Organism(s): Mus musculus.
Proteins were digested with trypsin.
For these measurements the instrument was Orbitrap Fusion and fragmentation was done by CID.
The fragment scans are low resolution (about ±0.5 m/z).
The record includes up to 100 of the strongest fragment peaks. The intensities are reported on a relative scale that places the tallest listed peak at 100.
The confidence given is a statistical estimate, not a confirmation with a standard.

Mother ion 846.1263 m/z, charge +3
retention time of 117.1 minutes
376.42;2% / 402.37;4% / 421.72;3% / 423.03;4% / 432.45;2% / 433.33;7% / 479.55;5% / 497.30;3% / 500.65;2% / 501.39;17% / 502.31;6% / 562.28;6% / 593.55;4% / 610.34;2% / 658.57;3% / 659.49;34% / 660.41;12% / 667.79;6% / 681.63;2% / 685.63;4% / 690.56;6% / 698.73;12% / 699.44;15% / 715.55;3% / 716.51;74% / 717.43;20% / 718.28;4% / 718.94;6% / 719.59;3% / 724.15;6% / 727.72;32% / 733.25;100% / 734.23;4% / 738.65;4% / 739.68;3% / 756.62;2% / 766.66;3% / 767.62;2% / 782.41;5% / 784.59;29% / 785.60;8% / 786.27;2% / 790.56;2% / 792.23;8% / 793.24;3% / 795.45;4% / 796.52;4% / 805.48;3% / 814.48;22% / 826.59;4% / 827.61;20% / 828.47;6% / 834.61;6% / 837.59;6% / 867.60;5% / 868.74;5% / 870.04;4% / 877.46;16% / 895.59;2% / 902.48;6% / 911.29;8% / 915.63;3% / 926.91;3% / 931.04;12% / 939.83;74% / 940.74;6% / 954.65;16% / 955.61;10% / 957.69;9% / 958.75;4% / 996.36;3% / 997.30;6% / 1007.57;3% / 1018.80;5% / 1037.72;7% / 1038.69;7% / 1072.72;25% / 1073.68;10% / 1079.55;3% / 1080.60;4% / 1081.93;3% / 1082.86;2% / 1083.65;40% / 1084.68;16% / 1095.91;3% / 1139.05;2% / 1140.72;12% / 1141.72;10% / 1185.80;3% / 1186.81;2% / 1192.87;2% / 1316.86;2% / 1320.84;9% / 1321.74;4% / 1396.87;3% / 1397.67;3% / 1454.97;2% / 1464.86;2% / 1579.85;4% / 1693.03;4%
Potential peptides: {"(tmt)-GDVPSVGLEGPNIDLQGPEGK(tmt)": "high"}
Modified residues: a TMT 6/10/11-plex tag on the N-terminus and a TMT 6/10/11-plex tag on K21 | Monoisotopic mass: 2535.3586 Da | Cleavages seen: 14 of 20 | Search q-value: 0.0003 | Organism: Mus musculus | Neutral mass: 2535.357 Da
Ion assignments: 376.42 is y1; 402.37 is b2; 433.33 is y2; 501.39 is b3; 502.31 is b3 isotope; 659.49 is y4; 660.41 is y4 isotope; 716.51 is y5; 717.43 is y5 isotope; 727.72 is y12^2; 733.25 is b13^2; 784.59 is b6; 785.60 is b6 isotope; 790.56 is b14^2; 792.23 is y13^2; 826.59 is y6-18; 827.61 is y6-17; 828.47 is y6-17 isotope; 877.46 is y15^2; 911.29 is b16^2; 939.83 is b17^2; 954.65 is b8; 955.61 is b8 isotope; 957.69 is y7; 958.75 is y7 isotope; 1018.80 is y18^2; 1072.72 is y8; 1073.68 is y8 isotope; 1083.65 is b9; 1084.68 is b9 isotope; 1140.72 is b10; 1141.72 is b10 isotope; 1185.80 is y9; 1186.81 is y9 isotope; 1396.87 is y11; 1397.67 is y11 isotope; 1464.86 is b13; 1579.85 is b14; 1693.03 is b15